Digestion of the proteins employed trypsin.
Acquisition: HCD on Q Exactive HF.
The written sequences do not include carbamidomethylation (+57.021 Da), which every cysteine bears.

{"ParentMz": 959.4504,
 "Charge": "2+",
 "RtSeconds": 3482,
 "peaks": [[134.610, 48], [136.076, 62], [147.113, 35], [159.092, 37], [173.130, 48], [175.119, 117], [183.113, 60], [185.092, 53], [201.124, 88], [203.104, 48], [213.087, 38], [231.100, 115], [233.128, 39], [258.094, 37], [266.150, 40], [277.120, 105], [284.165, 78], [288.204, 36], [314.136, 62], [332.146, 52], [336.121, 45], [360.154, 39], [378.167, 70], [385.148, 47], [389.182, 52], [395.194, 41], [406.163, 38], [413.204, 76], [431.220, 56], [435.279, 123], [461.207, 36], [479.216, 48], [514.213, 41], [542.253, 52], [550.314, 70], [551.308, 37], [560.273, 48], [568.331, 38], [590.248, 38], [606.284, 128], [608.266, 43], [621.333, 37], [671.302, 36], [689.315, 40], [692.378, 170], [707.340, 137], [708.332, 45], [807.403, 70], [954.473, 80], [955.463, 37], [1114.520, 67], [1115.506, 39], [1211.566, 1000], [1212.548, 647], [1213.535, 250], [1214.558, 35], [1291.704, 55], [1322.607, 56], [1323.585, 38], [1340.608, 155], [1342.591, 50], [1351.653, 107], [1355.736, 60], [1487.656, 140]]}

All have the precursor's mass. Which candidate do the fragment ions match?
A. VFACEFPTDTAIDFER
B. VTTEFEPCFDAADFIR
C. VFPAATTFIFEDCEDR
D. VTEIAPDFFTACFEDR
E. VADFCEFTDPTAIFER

B

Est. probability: 99%
Annotated peaks:
175.119	y1 +R
288.204	y2 +I
435.279	y3 +F
621.333	y5 +AD
692.378	y6 +A
807.403	y7 +D
954.473	y8 +F
1114.520	y9 +C
1211.566	y10 +P
606.284	y10^2
1340.608	y11 +E
1487.656	y12 +F
201.124	b2 +VT
431.220	b4 +TE
707.340	b6 +FE
1322.607	y11-18
1323.585	y11-17
183.113	b2-18
284.165	b3-18
413.204	b4-18
560.273	b5-18
689.315	b6-18
173.130	a2
185.092	int TT-18
203.104	int TT
213.087	int TE-18
231.100	int TE
258.094	int PC
277.120	int EF
314.136	int TTE-18
332.146	int TTE
378.167	int TEF
406.163	int EFE
479.216	int TTEF